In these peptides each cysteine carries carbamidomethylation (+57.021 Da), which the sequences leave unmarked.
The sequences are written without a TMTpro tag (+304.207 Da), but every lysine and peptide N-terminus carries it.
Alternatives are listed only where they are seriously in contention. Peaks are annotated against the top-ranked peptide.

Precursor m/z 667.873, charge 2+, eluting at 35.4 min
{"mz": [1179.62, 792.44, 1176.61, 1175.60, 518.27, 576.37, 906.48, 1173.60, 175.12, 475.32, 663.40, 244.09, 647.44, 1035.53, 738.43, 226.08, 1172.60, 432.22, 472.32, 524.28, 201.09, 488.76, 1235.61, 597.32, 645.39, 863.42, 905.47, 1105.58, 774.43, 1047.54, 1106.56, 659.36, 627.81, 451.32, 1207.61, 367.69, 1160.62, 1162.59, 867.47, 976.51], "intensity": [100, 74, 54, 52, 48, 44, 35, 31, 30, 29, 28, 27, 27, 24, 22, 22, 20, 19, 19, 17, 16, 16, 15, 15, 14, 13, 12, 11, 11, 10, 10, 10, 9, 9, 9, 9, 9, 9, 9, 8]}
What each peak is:
175.12  y1
472.32  y4
738.43  y6
867.47  y7
597.32  b2
863.42  b4
432.22  b4^2+
976.51  b5
488.76  b5^2+
1047.54  b6
524.28  b6^2+
1160.62  b7
659.36  p-NH3^2+
Best candidate: YEHELALR (prob. 99%)
PTMs: only the fixed ones | Share of listed intensity explained: 21% | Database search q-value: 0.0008 | Protein: Keratin, type I cytoskeletal 16 (KRT16, P08779) | Protein's organism: Homo sapiens | Neutral mass: 1333.731 Da

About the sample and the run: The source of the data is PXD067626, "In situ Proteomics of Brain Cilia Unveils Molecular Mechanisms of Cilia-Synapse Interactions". The biological material was derived from Mus musculus. Cleavage enzyme: trypsin. MS2 fragmentation method: HCD.